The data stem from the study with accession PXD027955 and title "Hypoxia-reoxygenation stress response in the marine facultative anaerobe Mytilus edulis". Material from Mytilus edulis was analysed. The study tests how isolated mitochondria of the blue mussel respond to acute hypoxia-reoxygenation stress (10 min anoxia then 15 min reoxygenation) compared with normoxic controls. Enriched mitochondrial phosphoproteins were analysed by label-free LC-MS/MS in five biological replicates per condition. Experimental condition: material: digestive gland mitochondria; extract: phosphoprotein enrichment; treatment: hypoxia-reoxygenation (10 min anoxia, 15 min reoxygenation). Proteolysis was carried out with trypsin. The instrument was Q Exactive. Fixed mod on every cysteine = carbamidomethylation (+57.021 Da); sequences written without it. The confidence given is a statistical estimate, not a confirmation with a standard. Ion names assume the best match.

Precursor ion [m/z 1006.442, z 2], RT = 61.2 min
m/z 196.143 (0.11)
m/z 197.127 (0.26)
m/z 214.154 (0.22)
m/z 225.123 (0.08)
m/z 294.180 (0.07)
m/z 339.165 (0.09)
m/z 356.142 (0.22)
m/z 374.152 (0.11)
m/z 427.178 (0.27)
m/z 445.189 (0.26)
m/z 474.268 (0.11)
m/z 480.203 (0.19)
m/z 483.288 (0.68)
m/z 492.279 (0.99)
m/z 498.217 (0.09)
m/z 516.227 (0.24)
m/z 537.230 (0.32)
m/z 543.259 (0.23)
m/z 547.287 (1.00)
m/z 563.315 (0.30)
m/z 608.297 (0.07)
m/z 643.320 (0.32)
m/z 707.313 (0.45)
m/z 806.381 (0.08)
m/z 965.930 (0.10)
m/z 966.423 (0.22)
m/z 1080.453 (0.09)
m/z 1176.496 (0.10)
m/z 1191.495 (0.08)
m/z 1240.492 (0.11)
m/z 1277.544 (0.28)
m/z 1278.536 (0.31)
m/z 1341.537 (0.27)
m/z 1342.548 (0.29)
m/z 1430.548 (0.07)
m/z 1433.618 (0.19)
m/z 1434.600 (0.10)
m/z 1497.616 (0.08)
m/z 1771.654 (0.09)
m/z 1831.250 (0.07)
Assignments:
- a2, 214.154
- b2-NH3, 225.123
- b3-H2O, 339.165
- y5-CH4SO, 483.288
- b5-NH3, 498.217
- y5, 547.287
- y6-CH4SO, 643.320
- y6, 707.313
- y7, 806.381
- y8, 966.423
- y9, 1080.453
- y10, 1240.492
- y11, 1341.537
- y11 13C, 1342.548
- y13-CH4SO, 1433.618
- y13, 1497.616
Best hit: QLDGTGVTCNCVCPGM(ox)VK [fairly high, 90%]
Mods: oxidation on M16 | Calculated monoisotopic mass: 2010.8631 Da | Share of listed intensity explained: 46% | Backbone bonds with an ion: 8 of 17 | Protein: Uncharacterized protein (MEDL_12583, A0A8S3QXK3) | Protein positions: 209-226 | Organism: Mytilus edulis | Order not shown by the fragments: Q1-T5, G6-V7, P14-K18